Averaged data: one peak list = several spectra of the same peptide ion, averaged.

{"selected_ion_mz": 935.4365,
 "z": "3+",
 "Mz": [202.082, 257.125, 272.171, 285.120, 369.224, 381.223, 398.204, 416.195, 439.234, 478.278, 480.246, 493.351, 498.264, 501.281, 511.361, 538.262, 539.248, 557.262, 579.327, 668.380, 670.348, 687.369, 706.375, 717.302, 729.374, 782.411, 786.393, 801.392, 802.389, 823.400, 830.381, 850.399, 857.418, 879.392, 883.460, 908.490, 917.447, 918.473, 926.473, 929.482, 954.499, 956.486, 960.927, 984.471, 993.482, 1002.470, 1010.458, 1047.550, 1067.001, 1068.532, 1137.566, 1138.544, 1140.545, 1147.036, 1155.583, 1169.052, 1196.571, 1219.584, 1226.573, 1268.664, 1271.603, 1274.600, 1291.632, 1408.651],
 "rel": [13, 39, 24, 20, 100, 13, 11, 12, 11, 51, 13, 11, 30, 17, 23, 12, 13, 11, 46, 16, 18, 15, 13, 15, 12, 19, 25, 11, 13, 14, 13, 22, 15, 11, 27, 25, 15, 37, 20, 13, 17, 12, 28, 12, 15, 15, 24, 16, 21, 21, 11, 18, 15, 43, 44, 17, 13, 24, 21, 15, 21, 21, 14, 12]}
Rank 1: AANPNGFLVYFSDHGEEVYDTPPHK - confident
Modifications: none
Chemical formula: C128H178N32O40
Calculated monoisotopic mass: 2803.2878 Da
Share of listed intensity explained: 28%
Protein: Phosphoethanolamine transferase EptC (eptC, P0CB39)
Stretches of unproven order: A1-N3, P4-N5, F11-D13, G15-E17, Y19-D20, P23-K25
Ion assignments: b3 at 257.125; y3 at 381.223; PNGF internal at 416.195; y4 at 478.278; y5 at 579.327; y7 at 857.418; y15++ at 879.392; y8 at 956.486; y16++ at 960.927; y17++ at 1010.458; y18++ at 1067.001; y19++ at 1140.545; y20++ at 1169.052; y10-H2O at 1196.571; y11 at 1271.603; y22++ at 1274.600; y12 at 1408.651

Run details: Organism: Escherichia coli. Fragmentation = HCD.